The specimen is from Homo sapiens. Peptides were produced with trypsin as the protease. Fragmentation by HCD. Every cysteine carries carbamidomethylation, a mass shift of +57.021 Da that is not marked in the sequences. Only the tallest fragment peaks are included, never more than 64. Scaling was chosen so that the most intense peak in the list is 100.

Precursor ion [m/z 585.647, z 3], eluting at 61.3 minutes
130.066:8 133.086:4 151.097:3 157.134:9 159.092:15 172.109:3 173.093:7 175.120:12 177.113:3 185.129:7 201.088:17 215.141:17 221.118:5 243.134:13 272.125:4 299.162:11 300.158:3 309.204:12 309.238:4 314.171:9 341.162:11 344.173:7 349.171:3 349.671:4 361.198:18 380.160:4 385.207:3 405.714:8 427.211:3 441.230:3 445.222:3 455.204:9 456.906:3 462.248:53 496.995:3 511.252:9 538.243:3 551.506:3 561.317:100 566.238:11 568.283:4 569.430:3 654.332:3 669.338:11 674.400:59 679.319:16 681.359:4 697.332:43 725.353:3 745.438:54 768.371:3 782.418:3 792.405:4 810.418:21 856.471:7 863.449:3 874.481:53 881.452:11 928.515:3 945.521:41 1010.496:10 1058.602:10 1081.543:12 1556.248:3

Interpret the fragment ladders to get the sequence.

Precursor (3+) at m/z 585.647: neutral mass 1753.919 Da.

y ladder from the C-terminus, baseline water + proton = 19.018:
y1 175.120: +156.102 = R
y2 361.198: +186.078 = W
y3 462.248: +101.050 = T
y4 561.317: +99.069 = V
y5 674.400: +113.083 = L/I
y6 745.438: +71.038 = A
y7 874.481: +129.043 = E
y8 945.521: +71.040 = A
y9 1058.602: +113.081 = L/I
How far from the last y ion to MH+? 696.32 = an open gap

With a proton (1.007) as the starting point, the b ladder from the N-terminus reads:
b2 243.134: +242.127 = possibly E + L/I, or K + N
b3 300.158: +57.024 = G
b 511.252: +211.094 = possibly N + P
b 697.332: +186.080 = W
b 810.418: +113.086 = L/I
b 881.452: +71.034 = A
b 1010.496: +129.044 = E
b 1081.543: +71.047 = A

From these steps alone: <gap 242.127>G<gap 211.094>WLAEALVTWR. Read L as L or I.

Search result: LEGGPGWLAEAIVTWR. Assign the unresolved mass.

LE weighs 242.127, for the gap of 242.127.
GPG weighs 211.096, for the gap of 211.094.
Its calculated mass is 1753.915 Da, and the precursor gives 1753.919.

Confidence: confident
Annotation: 157.134 internal LA-CO, 159.092 imm(W), 173.093 internal AE-CO, 175.120 y1+, 185.129 internal LA, 201.088 internal AE, 215.141 a2+, 243.134 b2+, 272.125 internal AEA, 300.158 b3+, 314.171 internal LAE, 341.162 internal PGW, 344.173 y2-NH3+, 361.198 y2+, 385.207 internal LAEA, 445.222 y3-NH3+, 462.248 y3+, 511.252 b6+, 561.317 y4+, 669.338 a7+, 674.400 y5+, 679.319 b7-H2O+, 697.332 b7+, 745.438 y6+, 782.418 a8+, 792.405 b8-H2O+, 810.418 b8+, 856.471 y7-H2O+, 863.449 b9-H2O+, 874.481 y7+, 881.452 b9+, 945.521 y8+, 1010.496 b10+, 1058.602 y9+, 1081.543 b11+